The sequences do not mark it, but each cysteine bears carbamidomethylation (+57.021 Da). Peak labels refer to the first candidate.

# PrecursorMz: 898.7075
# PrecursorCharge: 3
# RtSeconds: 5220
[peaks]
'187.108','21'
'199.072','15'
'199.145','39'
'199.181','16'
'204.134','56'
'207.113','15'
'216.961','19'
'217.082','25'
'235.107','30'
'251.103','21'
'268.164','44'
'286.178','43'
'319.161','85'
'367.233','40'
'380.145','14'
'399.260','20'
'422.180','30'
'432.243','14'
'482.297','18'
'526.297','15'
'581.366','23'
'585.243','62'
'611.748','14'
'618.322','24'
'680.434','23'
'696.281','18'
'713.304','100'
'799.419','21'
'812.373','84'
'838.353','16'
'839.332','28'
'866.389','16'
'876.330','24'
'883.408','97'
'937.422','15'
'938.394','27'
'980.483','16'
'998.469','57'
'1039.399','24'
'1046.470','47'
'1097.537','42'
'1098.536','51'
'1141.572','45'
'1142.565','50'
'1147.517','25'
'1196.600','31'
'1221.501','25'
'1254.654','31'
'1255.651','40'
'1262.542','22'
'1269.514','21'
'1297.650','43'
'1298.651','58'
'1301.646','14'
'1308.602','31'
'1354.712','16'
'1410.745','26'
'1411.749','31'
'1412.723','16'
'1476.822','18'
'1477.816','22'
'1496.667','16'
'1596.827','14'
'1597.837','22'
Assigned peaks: 422.180 [y3 +SCR]; 585.243 [y4 +Y]; 713.304 [y5 +Q]; 812.373 [y6 +V]; 883.408 [y7 +A]; 1046.470 [y8 +Y]; 1147.517 [y9 +T]; 1262.542 [y10 +D]; 839.332 [b7]; 938.394 [b8 +V]; 696.281 [y5-NH3]; 866.389 [y7-NH3]; 380.145 [internal TDY]
Possible sequences:
#1 GN[+0.9840]DDHWIVDTDYDTYAVQYSCR | 0.90
Precursor mass error: +1.1 ppm
Explained intensity: 28%
Bonds covered: 10 of 21
Protein's organism: Homo sapiens
Measured neutral mass: 2693.101 Da

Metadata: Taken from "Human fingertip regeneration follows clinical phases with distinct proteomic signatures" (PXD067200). Material from Homo sapiens was analysed. The enzyme used for digestion was trypsin. MS instrument: Q Exactive HF.